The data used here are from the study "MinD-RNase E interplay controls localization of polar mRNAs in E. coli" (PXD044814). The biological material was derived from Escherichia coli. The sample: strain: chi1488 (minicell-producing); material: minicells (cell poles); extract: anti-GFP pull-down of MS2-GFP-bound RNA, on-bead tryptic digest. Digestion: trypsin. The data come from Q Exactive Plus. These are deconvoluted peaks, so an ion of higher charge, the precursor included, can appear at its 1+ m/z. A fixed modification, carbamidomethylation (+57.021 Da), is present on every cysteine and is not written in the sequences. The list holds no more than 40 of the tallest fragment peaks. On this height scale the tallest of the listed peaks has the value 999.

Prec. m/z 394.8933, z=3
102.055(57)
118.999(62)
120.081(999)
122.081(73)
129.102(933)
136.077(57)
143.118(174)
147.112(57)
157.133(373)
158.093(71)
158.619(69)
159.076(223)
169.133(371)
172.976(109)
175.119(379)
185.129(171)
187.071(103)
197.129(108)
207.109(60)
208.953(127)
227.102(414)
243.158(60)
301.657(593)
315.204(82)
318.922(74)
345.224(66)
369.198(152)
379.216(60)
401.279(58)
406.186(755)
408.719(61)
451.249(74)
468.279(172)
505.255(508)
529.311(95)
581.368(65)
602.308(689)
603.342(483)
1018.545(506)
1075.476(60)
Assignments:
175.12,y1 +R
406.19,y3 +AC
505.26,y4 +V
602.31,y5 +P
301.66,y5^2+
468.28,b4
581.37,b5 +I
158.09,y1-NH3
451.25,b4-NH3
102.06,immonium E
Putative IDs:
1. KLPEIPVACR (99%)
Modifications: only the fixed ones | Calculated monoisotopic mass: 1181.6591 Da | Species: Escherichia coli | Precursor neutral mass: 1181.658 Da